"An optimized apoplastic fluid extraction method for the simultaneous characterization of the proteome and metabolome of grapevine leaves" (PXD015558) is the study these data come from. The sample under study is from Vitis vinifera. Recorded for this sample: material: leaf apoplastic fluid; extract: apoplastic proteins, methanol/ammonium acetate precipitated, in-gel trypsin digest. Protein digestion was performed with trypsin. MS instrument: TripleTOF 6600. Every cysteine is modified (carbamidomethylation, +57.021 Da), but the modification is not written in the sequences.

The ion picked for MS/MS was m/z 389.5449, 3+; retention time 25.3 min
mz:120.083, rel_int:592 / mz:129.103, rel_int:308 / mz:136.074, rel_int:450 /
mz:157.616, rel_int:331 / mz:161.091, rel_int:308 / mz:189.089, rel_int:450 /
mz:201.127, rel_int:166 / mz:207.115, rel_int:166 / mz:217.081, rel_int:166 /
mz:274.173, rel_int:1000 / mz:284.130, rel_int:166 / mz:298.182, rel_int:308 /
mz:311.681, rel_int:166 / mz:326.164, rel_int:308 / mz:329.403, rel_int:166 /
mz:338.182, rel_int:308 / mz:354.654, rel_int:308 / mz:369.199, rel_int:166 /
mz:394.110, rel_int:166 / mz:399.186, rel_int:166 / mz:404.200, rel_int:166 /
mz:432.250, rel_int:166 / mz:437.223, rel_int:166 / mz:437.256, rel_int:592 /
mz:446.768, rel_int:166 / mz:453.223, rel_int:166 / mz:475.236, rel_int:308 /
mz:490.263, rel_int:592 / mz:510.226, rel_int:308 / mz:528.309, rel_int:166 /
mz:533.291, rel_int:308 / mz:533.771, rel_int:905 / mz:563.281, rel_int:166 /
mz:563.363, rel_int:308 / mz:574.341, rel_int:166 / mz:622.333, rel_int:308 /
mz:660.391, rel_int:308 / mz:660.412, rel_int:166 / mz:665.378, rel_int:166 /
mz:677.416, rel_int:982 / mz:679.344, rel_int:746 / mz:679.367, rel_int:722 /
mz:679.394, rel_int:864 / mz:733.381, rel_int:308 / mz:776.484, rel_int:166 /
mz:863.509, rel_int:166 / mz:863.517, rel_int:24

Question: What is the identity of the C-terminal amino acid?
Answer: R, arginine.

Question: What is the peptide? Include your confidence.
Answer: TSDSVNFLKR - 0.99

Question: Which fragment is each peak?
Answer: 120.083 = imm. F | 161.091 = a2+ | 189.089 = b2+ | 432.250 = y7++ | 533.291 = y9++ | 563.363 = y4+ | 660.391 = y5-NH3+ | 677.416 = y5+ | 776.484 = y6+ | 863.509 = y7+